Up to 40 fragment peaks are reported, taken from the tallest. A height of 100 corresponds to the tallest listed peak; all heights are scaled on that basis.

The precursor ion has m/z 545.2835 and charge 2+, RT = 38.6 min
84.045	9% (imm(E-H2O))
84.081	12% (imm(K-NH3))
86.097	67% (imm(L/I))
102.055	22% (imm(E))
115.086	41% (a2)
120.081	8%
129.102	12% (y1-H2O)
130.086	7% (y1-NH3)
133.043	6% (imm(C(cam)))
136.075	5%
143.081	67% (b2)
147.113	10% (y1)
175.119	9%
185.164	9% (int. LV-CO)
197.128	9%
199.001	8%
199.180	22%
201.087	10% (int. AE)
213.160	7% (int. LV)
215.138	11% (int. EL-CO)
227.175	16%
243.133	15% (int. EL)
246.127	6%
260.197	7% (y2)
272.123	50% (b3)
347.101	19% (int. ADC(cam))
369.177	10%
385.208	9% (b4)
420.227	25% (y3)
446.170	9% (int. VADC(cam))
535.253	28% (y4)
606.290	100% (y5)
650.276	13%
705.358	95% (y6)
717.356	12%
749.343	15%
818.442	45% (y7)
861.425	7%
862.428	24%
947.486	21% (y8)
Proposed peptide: AAELVADC(cam)IK, probability 0.99
Formula: C46H80N12O16S | Calculated mass: 1088.5536 Da | Error: -1.1 ppm | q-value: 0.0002 | Measured neutral mass: 1088.552 Da

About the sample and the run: The sample was obtained from Schistosoma mansoni. Experimental condition: material: esophageal fragment of adult worm; time: adult, 45 days after mouse infection. Proteolysis: trypsin. Acquired on Q Exactive HF.